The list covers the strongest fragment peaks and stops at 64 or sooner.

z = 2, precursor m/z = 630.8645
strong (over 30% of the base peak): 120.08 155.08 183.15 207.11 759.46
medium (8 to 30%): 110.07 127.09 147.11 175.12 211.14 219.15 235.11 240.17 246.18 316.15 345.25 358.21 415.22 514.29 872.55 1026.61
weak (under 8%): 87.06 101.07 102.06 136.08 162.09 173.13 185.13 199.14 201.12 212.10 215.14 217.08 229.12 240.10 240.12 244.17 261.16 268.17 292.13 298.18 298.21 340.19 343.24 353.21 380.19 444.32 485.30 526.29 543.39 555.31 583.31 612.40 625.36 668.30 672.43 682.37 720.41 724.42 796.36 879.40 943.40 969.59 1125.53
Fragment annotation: immonium E = 102.06 | immonium F = 120.08 | int(GP-CO) = 127.09 | y1 = 147.11 | int(GP) = 155.08 | int(IS-CO) = 173.13 | int(PI-CO) = 183.15 | int(VV) = 199.14 | int(IS) = 201.12 | a2 = 207.11 | int(PI) = 211.14 | int(SE) = 217.08 | int(EV) = 229.12 | b2 = 235.11 | y2 = 246.18 | int(GPI) = 268.17 | b3 = 292.13 | int(PIS) = 298.18 | int(VVV) = 298.21 | int(SEV) = 316.15 | y3 = 345.25 | int(SEVV) = 415.22 | y4 = 444.32 | y9(2+) = 485.30 | int(PISEV) = 526.29 | y5 = 543.39 | int(PISEVV) = 625.36 | y6 = 672.43 | y7 = 759.46 | y8 = 872.55 | y9 = 969.59 | y10 = 1026.61
Sequences that fit:
- SFGPISEVVVVK: secure
Modified residues: none
Molecular formula: C59H97N13O17
Calculated mass: 1259.7125 Da
Mass error: +1.5 ppm
Matched intensity: 72%
Backbone bonds with an ion: 10 of 11
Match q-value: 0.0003
Precursor neutral mass: 1259.714 Da
Residues whose order the peaks leave open: S1-F2

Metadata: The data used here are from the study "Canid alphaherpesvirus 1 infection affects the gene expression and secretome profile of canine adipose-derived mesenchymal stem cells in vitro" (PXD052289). Source species: Canis lupus familiaris. Sample details: material: secretome (conditioned medium) of adipose-derived mesenchymal stem cells; medium: DMEM low glucose. Enzymatic digestion was performed using trypsin. Mass spectrometer: Q Exactive Plus.